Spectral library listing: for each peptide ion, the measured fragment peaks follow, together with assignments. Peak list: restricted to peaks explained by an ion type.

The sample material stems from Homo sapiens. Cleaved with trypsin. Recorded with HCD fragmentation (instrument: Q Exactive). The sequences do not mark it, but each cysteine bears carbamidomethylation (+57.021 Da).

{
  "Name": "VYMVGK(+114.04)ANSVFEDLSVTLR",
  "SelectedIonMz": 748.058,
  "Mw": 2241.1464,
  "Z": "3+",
  "mz": [104.054, 120.081, 136.076, 173.129, 175.119, 186.124, 187.145, 197.129, 201.124, 203.122, 215.139, 231.116, 235.145, 249.124, 263.140, 267.117, 277.119, 288.204, 295.112, 300.167, 371.205, 389.251, 392.146, 394.181, 399.236, 470.273, 488.320, 575.353, 688.437, 803.465, 932.508, 1079.576, 1178.645, 1265.679, 1379.722, 1450.757],
  "relInt": [9, 48, 98, 5, 23, 4, 11, 6, 9, 11, 6, 5, 100, 9, 84, 5, 8, 7, 6, 8, 9, 16, 9, 22, 8, 5, 14, 42, 25, 22, 28, 43, 5, 7, 8, 9],
  "ion": ["imm(M)", "imm(F)", "imm(Y)", "internal-LS-CO", "y1", "y3-H2O²⁺", "internal-TL-CO", "internal-TL-H2O", "internal-LS", "internal-MV-CO", "internal-TL", "internal-MV", "a2", "internal-FE-CO", "b2", "internal-YM-CO", "internal-FE", "y2", "internal-YM", "internal-GK(+114.04)", "internal-GK(+114.04)A", "y3", "internal-FED", "b3", "internal-VGK(+114.04)", "internal-VGK(+114.04)A", "y4", "y5", "y6", "y7", "y8", "y9", "y10", "y11", "y12", "y13"]
}
Chance of being right: 99%

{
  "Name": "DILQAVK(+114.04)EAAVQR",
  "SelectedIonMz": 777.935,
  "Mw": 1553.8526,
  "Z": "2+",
  "mz": [101.072, 173.092, 175.119, 200.103, 201.087, 201.124, 228.135, 229.119, 242.150, 286.154, 299.171, 303.178, 313.188, 342.203, 402.247, 413.251, 458.256, 470.262, 473.285, 507.789, 524.276, 541.300, 544.322, 598.332, 640.369, 663.880, 673.365, 915.504, 1014.572, 1085.610, 1196.643, 1213.669, 1326.755],
  "relInt": [15, 10, 32, 8, 18, 76, 5, 100, 47, 4, 6, 27, 18, 29, 21, 4, 11, 11, 26, 8, 5, 23, 34, 19, 5, 7, 44, 55, 43, 60, 6, 21, 4],
  "ion": ["imm(Q)", "internal-EA-CO", "y1", "internal-QA", "internal-EA", "a2", "internal-VQ", "b2", "internal-LQ", "y2-NH3", "internal-QAV", "y2", "internal-LQA", "b3", "y3", "internal-AVK(+114.04)", "y7²⁺", "b4", "y4", "y8²⁺", "b5-NH3", "b5", "y5", "y10-H2O²⁺", "b6", "y11²⁺", "y6", "y7", "y8", "y9", "y10-NH3", "y10", "y11"]
}
Chance of being right: 99%